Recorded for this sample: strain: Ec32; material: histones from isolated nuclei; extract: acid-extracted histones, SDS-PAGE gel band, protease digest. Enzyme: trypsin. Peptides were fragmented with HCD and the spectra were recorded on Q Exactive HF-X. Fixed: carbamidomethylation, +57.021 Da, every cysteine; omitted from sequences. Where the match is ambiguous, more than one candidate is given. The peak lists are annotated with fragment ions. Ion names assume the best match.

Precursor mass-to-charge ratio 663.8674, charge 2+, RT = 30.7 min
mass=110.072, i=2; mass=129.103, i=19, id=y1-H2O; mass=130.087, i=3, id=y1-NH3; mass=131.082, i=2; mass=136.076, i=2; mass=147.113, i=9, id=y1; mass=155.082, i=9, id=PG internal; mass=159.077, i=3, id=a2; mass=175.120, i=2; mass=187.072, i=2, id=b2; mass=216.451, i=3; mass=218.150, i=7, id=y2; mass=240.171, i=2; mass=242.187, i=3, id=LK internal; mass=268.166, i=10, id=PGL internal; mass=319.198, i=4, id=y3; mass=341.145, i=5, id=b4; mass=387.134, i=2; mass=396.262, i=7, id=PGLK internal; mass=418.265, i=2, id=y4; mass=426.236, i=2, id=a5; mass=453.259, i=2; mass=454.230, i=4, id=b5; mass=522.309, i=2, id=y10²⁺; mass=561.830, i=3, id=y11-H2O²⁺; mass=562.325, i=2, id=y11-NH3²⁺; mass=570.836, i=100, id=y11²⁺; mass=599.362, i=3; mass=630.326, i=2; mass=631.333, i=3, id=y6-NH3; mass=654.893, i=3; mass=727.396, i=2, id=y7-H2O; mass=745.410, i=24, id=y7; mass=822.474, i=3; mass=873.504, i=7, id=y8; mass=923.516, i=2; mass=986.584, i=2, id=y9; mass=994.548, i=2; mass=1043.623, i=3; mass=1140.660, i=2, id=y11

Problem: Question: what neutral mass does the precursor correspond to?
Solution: Neutral mass = 2 × (m/z − 1.00728) = 1325.720 Da.

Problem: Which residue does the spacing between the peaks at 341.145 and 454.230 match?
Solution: The residue mass of leucine or isoleucine (L/I) is 113.084, which matches the gap of 113.085.

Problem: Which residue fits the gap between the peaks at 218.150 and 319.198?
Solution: The observed gap, 101.048, agrees with the residue mass of threonine (T), 101.048.

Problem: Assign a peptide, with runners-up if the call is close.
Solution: ADPGLKPTEVTAK, 99%

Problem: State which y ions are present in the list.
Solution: y1, y2, y3, y4, y7, y8, y9, y10 and y11.

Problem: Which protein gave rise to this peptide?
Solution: Similar to DEK oncogene (DNA binding) (Esi_0042_0039, D7G0W0), residues 168 to 180.